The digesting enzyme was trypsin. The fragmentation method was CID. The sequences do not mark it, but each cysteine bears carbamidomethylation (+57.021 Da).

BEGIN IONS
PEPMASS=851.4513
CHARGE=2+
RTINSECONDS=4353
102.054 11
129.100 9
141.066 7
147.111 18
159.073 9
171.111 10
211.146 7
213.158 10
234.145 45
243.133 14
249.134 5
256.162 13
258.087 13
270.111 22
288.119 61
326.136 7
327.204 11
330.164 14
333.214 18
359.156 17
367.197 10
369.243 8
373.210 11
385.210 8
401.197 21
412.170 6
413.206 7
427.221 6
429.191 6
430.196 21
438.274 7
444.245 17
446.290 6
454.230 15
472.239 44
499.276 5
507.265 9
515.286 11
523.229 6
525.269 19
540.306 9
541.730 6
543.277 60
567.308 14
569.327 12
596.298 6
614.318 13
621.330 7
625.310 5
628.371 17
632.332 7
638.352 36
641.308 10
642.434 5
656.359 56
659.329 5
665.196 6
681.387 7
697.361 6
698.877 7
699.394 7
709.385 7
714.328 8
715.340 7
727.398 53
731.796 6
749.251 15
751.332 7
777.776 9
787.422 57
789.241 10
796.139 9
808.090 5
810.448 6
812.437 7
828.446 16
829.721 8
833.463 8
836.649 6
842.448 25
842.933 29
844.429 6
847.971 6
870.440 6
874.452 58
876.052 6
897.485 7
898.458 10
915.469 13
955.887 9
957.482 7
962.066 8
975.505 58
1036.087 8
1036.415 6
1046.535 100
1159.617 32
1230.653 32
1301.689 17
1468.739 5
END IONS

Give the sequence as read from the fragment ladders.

Precursor at m/z 851.4513 and 2+, hence neutral mass 1700.888 Da.

y ions: C-terminus first, starting mass water plus a proton (19.018):
y1 147.111: +128.093 = K
y2 234.145: +87.034 = S
y3 333.214: +99.069 = V
y4 446.290: +113.076 = L/I
y 787.422: +341.132 = a gap, not read here
y 874.452: +87.030 = S
y 975.505: +101.053 = T
y 1046.535: +71.030 = A
y 1159.617: +113.082 = L/I
y 1230.653: +71.036 = A
y 1301.689: +71.036 = A
Remainder from the last y ion to MH+: 400.21 = a gap, not read here

b series, read from the N-terminus, starting from a proton (1.007):
b 288.119: +287.112 = a gap that fits T + W (order open)
b 401.197: +113.078 = L/I
b 472.239: +71.042 = A
b 543.277: +71.038 = A
b 656.359: +113.082 = L/I
b 727.398: +71.039 = A
b 828.446: +101.048 = T
b 915.469: +87.023 = S
b 1468.739: +553.270 = a gap, not read here
Final b -> MH+ less water: 215.15 = a gap that fits K + S (order open)

Together the steps give {287.112}LAALATS{341.132}LVSK, with each open stretch written as its mass. Mass does not tell L from I, so L stands for either.

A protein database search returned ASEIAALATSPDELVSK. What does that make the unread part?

287.112 Da is ASE, whose residues add up to 287.112.
341.132 Da is PDE, whose residues add up to 341.122.
Whole peptide: calculated 1700.883 Da, measured 1700.888.

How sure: very high, 99%
Peak assignments:
147.111: y1
234.145: y2
333.214: y3
446.290: y4
787.422: y7
874.452: y8
975.505: y9
1046.535: y10
1159.617: y11
1230.653: y12
1301.689: y13
288.119: b3
401.197: b4
472.239: b5
543.277: b6
656.359: b7
727.398: b8
828.446: b9
915.469: b10
1468.739: b15
957.482: y9-H2O
698.877: y14-H2O²⁺
141.066: b2-H2O
270.111: b3-H2O
454.230: b5-H2O
525.269: b6-H2O
638.352: b7-H2O
709.385: b8-H2O
373.210: a4
444.245: a5
842.448: precursor-H2O²⁺
842.933: precursor-NH3²⁺
213.158: int. LV
243.133: int. EI
327.204: int. AALA
330.164: int. SEI
385.210: int. EIAA
641.308: int. PDELVS
102.054: immonium E